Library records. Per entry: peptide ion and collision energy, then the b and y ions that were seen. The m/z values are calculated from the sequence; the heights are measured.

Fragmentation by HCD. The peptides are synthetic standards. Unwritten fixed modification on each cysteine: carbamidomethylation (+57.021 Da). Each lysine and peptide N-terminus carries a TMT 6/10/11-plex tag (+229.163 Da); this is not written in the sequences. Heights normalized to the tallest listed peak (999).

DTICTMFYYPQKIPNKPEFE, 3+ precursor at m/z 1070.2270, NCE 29
345.1971 300 b1
446.2448 200 b2
521.2242 100 y4
559.3289 200 b3
719.3596 100 b4
820.4072 100 b5
893.0192 699 y11^2
951.4477 300 b6
974.5508 200 y12^2
1004.0096 500 b12^2
1060.5516 699 b13^2
1089.5778 999 y7
1098.5161 200 b7
1202.6619 100 y8
1261.5795 200 b8
1424.6428 200 b9

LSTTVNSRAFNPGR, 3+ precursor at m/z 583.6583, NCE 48
165.1002 30 y3^2
175.1190 999 y1
232.1404 60 y2
329.1932 589 y3
343.2543 460 b1
430.2863 440 b2
443.2361 200 y4
452.7410 40 y8^2
531.3340 470 b3
544.8167 170 b8^2
580.3353 60 b9^2
590.3045 230 y5
632.3817 519 b4
653.8694 50 b10^2
661.3416 350 y6
703.8604 40 y13^2
710.8909 90 b11^2
731.4501 140 b5
845.4930 40 b6
932.5250 30 b7

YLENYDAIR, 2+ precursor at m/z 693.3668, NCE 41
175.1190 999 y1
288.2030 70 y2
359.2401 879 y3
393.2336 490 b1
474.2671 70 y4
506.3176 340 b2
635.3602 380 b3
637.3304 60 y5
749.4031 470 b4
751.3734 170 y6
880.4159 60 y7
912.4664 50 b5
993.5000 120 y8
1027.4934 470 b6
1098.5305 80 b7

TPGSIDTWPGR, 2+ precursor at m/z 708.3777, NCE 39
175.1190 330 y1
232.1404 30 y2
329.1932 420 y3
331.2179 829 b1
485.2921 40 b3
515.2725 120 y4
543.2723 30 y10^2
572.3242 180 b4
616.3202 999 y5
685.4082 60 b5
731.3471 80 y6
800.4351 360 b6
844.4312 30 y7
901.4828 140 b7
931.4632 30 y8
988.4847 70 y9
1085.5375 430 y10
1087.5621 120 b8
1241.6364 50 b10

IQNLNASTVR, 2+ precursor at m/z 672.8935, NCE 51
175.1190 999 y1
274.1874 170 y2
343.2543 759 b1
375.2350 70 y3
462.2671 60 y4
471.3128 749 b2
533.3042 70 y5
585.3558 989 b3
647.3471 50 y6
698.4398 200 b4
760.4312 30 y7
812.4828 150 b5
874.4741 20 y8
883.5199 30 b6
1002.5327 20 y9